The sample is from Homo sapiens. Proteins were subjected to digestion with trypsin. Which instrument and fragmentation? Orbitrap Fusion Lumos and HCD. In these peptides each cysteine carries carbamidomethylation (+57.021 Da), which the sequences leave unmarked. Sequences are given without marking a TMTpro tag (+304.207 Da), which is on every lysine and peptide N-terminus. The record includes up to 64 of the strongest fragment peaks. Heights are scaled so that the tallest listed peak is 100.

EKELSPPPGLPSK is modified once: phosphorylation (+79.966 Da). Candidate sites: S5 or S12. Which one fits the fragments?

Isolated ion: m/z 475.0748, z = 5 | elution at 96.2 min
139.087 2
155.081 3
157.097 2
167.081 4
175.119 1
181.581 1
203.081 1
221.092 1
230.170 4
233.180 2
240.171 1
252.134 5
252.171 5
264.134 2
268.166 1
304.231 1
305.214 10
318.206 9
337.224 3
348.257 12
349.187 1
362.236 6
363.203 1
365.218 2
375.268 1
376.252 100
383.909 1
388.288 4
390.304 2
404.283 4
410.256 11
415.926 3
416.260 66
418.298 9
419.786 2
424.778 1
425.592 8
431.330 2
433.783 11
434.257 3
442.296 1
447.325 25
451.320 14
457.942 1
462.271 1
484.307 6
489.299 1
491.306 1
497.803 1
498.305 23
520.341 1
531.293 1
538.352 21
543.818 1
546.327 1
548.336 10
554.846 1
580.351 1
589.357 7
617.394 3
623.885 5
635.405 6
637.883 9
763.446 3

The site is S5: EKELS(ph)PPPGLPSK. The modification must be on S5, not on S12, to fit y3++ at 318.206, y2 at 538.352 and y3 at 635.405.

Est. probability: 99%
Fragment matches:
ion	m/z
internal-PPG	252.134
internal-PGL	268.166
tag ion	305.214
y3++	318.206
internal-PPPG	349.187
internal-PPGL	365.218
b2-H2O++	424.778
b2++	433.783
b1	434.257
y1	451.320
internal-PPPGL	462.271
b3-H2O++	489.299
y7-H2O++	491.306
b3++	498.305
y2-H2O	520.341
y2	538.352
b4++	554.846
b5-H3PO4++	589.357
y3-H2O	617.394
y3	635.405
b6-H3PO4++	637.883
b9-H3PO4++	763.446